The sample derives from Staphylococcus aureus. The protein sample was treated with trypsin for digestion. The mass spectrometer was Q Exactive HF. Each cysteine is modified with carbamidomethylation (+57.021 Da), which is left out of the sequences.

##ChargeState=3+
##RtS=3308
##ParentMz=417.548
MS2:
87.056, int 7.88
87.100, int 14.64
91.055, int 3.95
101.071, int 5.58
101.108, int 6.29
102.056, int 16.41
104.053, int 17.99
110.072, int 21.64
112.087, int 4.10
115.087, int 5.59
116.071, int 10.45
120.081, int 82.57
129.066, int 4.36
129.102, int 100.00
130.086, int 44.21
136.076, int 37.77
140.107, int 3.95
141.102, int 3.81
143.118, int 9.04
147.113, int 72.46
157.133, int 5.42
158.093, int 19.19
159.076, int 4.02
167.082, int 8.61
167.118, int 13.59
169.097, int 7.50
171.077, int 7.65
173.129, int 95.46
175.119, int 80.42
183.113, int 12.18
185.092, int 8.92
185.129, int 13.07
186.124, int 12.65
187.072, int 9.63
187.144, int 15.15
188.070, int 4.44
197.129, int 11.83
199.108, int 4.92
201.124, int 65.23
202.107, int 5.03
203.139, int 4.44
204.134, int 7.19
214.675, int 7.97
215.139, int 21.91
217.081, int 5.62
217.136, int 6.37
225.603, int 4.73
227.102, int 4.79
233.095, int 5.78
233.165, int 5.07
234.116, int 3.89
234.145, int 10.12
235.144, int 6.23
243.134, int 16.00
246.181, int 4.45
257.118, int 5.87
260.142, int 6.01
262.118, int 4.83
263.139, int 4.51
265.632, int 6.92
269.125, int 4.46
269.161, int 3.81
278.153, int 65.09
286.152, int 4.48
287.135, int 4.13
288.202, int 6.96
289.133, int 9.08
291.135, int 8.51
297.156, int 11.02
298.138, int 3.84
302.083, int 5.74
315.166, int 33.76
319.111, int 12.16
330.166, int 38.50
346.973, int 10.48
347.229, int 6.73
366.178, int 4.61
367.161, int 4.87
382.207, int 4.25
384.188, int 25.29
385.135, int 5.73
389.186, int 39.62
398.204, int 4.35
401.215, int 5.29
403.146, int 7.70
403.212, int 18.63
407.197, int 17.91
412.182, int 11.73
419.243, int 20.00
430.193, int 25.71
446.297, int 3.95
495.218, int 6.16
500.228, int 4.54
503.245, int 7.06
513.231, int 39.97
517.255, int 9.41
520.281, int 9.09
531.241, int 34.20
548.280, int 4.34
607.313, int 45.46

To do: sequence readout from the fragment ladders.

In neutral form, the 3+ precursor at m/z 417.548 has a mass of 1249.622 Da.

Take water plus a proton (19.018) as the start and read the y series from the C-terminus:
y1 147.113: +128.095 = K
y2 278.153: +131.040 = M
y3 407.197: +129.044 = E
y4 520.281: +113.084 = L/I
y5 607.313: +87.032 = S
Remaining mass between the last y ion and MH+: 643.32 = an unread stretch

b series, read from the N-terminus, beginning at a proton (1.007):
b2 186.124: +185.117 = a gap that fits G + K (order open)
b3 315.166: +129.042 = E
b4 430.193: +115.027 = D
b5 531.241: +101.048 = T

From b 531.241, y 607.313 and the neutral mass: 113.08 = L/I

Partial sequence: {185.117}EDTLSLEMK. Leu and Ile weigh the same, so both are written L.

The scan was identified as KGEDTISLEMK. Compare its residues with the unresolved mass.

KG weighs 185.116, for the gap of 185.117.
Whole peptide: calculated 1249.622 Da, measured 1249.622.

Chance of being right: 0.99
Peak identities:
y1 147.113
y2 278.153
y3 407.197
y4 520.281
y5 607.313
b2 186.124
b3 315.166
b4 430.193
b5 531.241
y1-H2O 129.102
y1-NH3 130.086
y2-H2O 260.142
y3-H2O 389.186
b2-NH3 169.097
b3-H2O 297.156
b3-NH3 298.138
b4-H2O 412.182
b5-H2O 513.231
b5-H2O++ 257.118
a1 101.108
a5 503.245
internal DTI 330.166
internal GEDT 403.146
imm E 102.056
imm M 104.053